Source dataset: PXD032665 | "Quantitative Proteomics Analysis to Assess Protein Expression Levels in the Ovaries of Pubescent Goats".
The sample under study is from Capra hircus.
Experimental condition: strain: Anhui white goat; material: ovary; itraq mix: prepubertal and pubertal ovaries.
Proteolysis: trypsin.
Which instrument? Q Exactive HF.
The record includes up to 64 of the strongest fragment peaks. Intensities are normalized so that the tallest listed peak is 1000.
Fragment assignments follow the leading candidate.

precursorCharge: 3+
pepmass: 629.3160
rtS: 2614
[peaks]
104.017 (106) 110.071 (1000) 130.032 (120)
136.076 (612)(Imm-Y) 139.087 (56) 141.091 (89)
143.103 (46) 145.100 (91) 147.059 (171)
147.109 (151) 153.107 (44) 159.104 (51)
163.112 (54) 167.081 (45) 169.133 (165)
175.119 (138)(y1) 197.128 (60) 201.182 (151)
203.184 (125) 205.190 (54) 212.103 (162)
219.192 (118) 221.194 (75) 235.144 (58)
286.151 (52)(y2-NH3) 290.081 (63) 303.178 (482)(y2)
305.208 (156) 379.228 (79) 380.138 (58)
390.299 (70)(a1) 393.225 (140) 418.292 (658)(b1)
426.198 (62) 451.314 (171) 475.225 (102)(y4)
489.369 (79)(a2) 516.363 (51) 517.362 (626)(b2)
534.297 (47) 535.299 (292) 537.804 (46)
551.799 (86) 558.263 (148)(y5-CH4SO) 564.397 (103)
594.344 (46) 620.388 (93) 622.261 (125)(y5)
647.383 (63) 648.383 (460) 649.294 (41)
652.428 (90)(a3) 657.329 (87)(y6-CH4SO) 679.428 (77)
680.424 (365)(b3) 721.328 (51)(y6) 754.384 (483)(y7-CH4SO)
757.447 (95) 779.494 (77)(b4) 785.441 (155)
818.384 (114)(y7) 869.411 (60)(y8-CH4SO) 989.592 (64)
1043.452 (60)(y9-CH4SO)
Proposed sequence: (itraq8)-LVYVC(pam)DPVM(ox)GDQR (prob. 75%); or none of these (prob. 25%)